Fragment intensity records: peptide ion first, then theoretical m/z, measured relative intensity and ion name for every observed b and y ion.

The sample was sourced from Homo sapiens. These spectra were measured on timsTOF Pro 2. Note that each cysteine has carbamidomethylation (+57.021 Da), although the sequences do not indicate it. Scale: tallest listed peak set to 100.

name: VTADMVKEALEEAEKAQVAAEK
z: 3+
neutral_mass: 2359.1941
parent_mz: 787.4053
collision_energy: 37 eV
peaks:
  276.155: 24  # y2
  347.193: 54  # y3
  418.230: 48  # y4
  517.298: 13  # y5
  617.296: 51  # b6
  645.357: 33  # y6
  716.394: 26  # y7
  872.460: 48  # y16^2
  921.994: 100  # y17^2
  973.531: 28  # y9
  987.514: 90  # y18^2
  1080.546: 66  # y20^2
  1387.677: 13  # b13

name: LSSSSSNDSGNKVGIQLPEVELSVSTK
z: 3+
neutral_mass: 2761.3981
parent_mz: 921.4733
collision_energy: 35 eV
peaks:
  335.193: 20  # y3
  434.261: 30  # y4
  521.293: 55  # y5
  544.795: 19  # y10^2
  632.294: 17  # b13^2
  717.347: 96  # b15^2
  721.909: 76  # y13^2
  763.420: 27  # y7
  778.321: 8  # b8
  781.376: 16  # b16^2
  799.954: 8  # y15^2
  837.918: 45  # b17^2
  1036.418: 39  # b11
  1050.563: 100  # y20^2
  1088.583: 17  # y10
  1107.584: 17  # y21^2
  1121.563: 40  # b22^2
  1151.100: 20  # y22^2
  1201.667: 39  # y11
  1263.581: 7  # b13
  1320.603: 14  # b14
  1329.726: 7  # y12
  1433.687: 7  # b15

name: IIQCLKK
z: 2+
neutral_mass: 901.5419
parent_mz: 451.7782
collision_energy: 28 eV
peaks:
  227.175: 42  # b2
  275.208: 58  # y2
  388.292: 100  # y3
  515.265: 44  # b4
  548.323: 19  # y4
  676.381: 95  # y5
  789.465: 47  # y6

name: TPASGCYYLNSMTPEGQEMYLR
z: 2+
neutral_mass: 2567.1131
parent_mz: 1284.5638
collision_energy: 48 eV
peaks:
  574.229: 100  # b6
  737.292: 24  # b7
  1013.440: 64  # b9
  1122.525: 58  # y9
  1345.555: 84  # b12

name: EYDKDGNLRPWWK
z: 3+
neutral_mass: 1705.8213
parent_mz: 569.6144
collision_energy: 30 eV
peaks:
  326.135: 11  # b5^2
  333.192: 40  # y2
  500.280: 24  # y7^2
  519.271: 91  # y3
  528.791: 35  # y8^2
  586.304: 20  # y9^2
  616.324: 43  # y4
  650.352: 100  # y10^2
  687.826: 70  # b11^2
  707.865: 51  # y11^2
  708.284: 29  # b6
  772.425: 9  # y5
  789.397: 20  # y12^2
  999.552: 10  # y7
  1056.574: 58  # y8
  1091.512: 35  # b9
  1171.601: 49  # y9